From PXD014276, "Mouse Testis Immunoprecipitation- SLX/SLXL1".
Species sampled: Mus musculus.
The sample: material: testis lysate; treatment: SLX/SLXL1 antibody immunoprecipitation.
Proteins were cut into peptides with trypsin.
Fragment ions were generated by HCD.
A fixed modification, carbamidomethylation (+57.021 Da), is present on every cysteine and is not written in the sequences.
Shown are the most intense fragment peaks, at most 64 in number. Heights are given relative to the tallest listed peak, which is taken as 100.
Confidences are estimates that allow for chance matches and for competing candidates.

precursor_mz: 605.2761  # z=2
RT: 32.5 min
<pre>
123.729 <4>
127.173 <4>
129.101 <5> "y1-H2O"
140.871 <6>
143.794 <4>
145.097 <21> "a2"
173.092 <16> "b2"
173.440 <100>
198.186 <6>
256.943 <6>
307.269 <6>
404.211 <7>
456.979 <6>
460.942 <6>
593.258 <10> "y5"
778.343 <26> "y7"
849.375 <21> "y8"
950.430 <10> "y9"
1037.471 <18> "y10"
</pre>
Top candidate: TASTAGQADMEK
Confidence: 90%
Could also be: none
Explained intensity: 45%
Bonds covered: 5 of 11
Protein match: Meiosis-specific coiled-coil domain-containing protein MEIOC (Meioc, A2AG06)
Protein positions: 923-934
Taxon: Mus musculus
Observed mass: 1208.538 Da
Stretches of unproven order: T1-A2, G6-Q7, A8-K12